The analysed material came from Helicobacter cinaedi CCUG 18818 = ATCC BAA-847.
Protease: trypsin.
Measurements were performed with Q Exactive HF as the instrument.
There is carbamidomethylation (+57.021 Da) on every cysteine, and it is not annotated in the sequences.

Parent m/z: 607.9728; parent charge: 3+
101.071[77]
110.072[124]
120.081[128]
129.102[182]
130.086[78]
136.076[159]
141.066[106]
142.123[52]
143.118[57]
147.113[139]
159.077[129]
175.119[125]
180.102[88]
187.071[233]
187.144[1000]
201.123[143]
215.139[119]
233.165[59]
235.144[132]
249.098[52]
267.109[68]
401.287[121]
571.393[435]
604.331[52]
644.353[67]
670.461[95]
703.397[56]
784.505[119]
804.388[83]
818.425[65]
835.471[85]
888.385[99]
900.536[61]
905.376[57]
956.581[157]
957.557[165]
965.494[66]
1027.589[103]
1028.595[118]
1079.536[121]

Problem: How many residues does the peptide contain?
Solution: 15 residues.

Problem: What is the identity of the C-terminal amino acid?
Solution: Lysine (K).

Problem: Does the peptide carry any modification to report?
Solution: The answer is no.

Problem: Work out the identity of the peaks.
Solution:
ion	m/z
H immonium	110.072
F immonium	120.081
y1-18	129.102
y1-17	130.086
Y immonium	136.076
y1	147.113
a2	187.144
b2	215.139
int. EH-18	249.098
int. EH	267.109
y5	604.331
y6	703.397
y13(2+)	804.388
y7	818.425
y8	965.494
y9	1079.536

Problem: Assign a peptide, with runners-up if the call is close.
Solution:
1. TIYVEHNFDVENTIK - 99%
Another precursor seems to contribute: GEAGDNVGILLR/2 at m/z 607.33, with y1 175.119, b2 187.071, y3 401.287, y5 571.393, y6 670.461, y7 784.505, y10 1027.589